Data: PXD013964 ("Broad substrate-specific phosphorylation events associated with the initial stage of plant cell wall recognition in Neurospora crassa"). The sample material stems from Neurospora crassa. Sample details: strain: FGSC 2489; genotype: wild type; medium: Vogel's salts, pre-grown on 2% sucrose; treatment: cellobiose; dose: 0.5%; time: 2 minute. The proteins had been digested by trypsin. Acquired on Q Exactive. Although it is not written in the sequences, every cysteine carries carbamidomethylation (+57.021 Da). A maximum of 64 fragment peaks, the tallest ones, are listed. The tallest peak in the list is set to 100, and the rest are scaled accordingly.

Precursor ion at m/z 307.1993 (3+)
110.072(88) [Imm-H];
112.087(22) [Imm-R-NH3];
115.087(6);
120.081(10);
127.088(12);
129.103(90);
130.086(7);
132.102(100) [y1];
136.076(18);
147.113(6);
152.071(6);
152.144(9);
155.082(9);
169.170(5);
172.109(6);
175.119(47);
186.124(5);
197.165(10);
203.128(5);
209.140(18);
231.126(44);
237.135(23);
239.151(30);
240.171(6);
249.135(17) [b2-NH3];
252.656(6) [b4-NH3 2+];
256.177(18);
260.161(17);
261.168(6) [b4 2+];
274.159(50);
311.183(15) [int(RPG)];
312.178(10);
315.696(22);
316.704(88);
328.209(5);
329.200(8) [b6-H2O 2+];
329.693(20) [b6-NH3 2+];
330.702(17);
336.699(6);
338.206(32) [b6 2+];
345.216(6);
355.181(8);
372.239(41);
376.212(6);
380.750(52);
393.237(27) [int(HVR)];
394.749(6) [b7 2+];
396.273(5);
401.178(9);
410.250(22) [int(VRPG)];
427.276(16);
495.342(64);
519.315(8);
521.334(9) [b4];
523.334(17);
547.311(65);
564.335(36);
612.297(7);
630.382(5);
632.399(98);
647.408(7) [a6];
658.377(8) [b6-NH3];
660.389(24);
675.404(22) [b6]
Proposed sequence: KHVRPGLL (doubtful)